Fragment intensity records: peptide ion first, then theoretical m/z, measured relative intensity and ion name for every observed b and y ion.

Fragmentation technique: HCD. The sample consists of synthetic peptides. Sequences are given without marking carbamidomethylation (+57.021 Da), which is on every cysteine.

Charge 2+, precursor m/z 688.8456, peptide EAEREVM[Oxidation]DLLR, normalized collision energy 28
175.119 51 y1
201.087 4 b2
288.203 5 y2
401.287 100 y3
486.231 4 b4
488.706 3 b8^2
516.314 5 y4
524.284 26 y8^2
545.248 5 b9^2
615.273 5 b5
624.324 48 y10^2
663.349 4 y5
762.418 5 y6
891.460 13 y7
976.404 62 b8
1089.488 11 b9
1202.572 23 b10

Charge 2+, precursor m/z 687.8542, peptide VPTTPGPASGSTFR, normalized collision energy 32
175.119 20 y1
197.128 13 b2
298.176 6 b3
399.224 11 b4
411.709 9 y8^2
440.220 3 y9^2
488.746 28 y10^2
539.270 16 y11^2
553.298 2 b6
567.289 6 y5
638.320 15 y13^2
654.321 7 y6
725.358 3 y7
822.410 11 y8
879.432 14 y9
976.485 100 y10
1077.532 11 y11
1178.580 15 y12

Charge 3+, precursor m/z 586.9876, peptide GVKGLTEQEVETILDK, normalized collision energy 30
147.113 11 y1
157.097 8 b2
262.140 31 y2
285.192 3 b3
342.214 6 b4
343.198 8 b7^2
375.224 39 y3
407.227 7 b8^2
409.237 5 y7^2
455.298 24 b5
471.748 10 b9^2
488.308 17 y4
537.787 2 y9^2
556.345 22 b6
589.356 51 y5
636.328 2 b12^2
685.388 27 b7
718.398 100 y6
801.933 8 y14^2
813.446 20 b8
817.467 62 y7
942.489 32 b9
946.509 37 y8
1041.557 3 b10
1074.568 5 y9

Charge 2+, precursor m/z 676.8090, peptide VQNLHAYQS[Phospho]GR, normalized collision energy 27
175.119 24 y1
228.134 77 b2
232.140 53 y2
342.177 100 b3
455.261 27 b4
563.245 37 y9^2
690.261 23 y5
761.298 46 y6
826.421 27 b7
898.357 75 y7
1125.484 19 y9

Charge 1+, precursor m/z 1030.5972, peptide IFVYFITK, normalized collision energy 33
147.113 8 y1
248.160 37 y2
261.160 100 b2
360.228 88 b3
361.245 31 y3
508.313 46 y4
523.292 48 b4
670.360 40 b5
671.376 36 y5
770.445 12 y6
783.444 7 b6
884.492 2 b7
917.513 5 y7

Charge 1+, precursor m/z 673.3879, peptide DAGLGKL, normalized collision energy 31
187.071 14 b2
244.093 100 b3
260.197 47 y2
317.218 80 y3
357.177 22 b4
414.198 24 b5
430.302 16 y4
487.324 27 y5
542.293 11 b6
558.361 28 y6